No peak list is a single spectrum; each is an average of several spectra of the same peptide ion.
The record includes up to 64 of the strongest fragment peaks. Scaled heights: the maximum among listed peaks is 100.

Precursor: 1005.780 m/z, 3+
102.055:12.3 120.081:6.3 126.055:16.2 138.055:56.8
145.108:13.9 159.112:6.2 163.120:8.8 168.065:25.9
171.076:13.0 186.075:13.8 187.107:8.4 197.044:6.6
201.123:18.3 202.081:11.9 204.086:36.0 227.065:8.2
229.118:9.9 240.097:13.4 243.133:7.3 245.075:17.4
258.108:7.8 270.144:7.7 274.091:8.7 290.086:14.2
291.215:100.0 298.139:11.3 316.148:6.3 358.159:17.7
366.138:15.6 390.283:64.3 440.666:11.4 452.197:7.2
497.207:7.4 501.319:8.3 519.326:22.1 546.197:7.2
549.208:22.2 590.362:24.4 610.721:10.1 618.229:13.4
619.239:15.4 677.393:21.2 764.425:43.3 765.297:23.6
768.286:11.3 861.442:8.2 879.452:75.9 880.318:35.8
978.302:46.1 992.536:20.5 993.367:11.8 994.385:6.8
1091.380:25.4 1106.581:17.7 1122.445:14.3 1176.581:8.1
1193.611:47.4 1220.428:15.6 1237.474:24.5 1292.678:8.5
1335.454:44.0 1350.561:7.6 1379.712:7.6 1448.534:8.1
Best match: (+144.10)-EC(+57.02)DS(+79.97)FDLEDLSTSVSNIDSSAEVK(+144.10) (0.99)
Calculated monoisotopic mass: 3014.3195 Da | Matched intensity: 73% | Backbone bonds with an ion: 18 of 23 | Protein's organism: Mus musculus
Annotated peaks: immonium E = 102.055; immonium F = 120.081; tag ion = 145.108; internal-SV-CO = 159.112; internal-SV = 187.107; internal-LS = 201.123; internal-SN = 202.081; internal-ED-H2O = 227.065; internal-DL = 229.118; internal-LE = 243.133; internal-ED = 245.075; y1 = 291.215; internal-DLS-H2O = 298.139; internal-DLS = 316.148; internal-DLE = 358.159; y2 = 390.283; y3-H2O = 501.319; y3 = 519.326; b3 = 549.208; y4 = 590.362; b4-H3PO4 = 618.229; y5 = 677.393; y6 = 764.425; b5-H3PO4 = 765.297; y7-H2O = 861.442; y7 = 879.452; b6-H3PO4 = 880.318; b6 = 978.302; y8 = 992.536; b7 = 1091.380; y9 = 1106.581; b8-H3PO4 = 1122.445; y10-NH3 = 1176.581; y10 = 1193.611; b8 = 1220.428; b9-H3PO4 = 1237.474; y11 = 1292.678; b9 = 1335.454; b10-H3PO4 = 1350.561; y12 = 1379.712; b10 = 1448.534

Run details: The analysed material came from Mus musculus. Fragment ions were generated by HCD.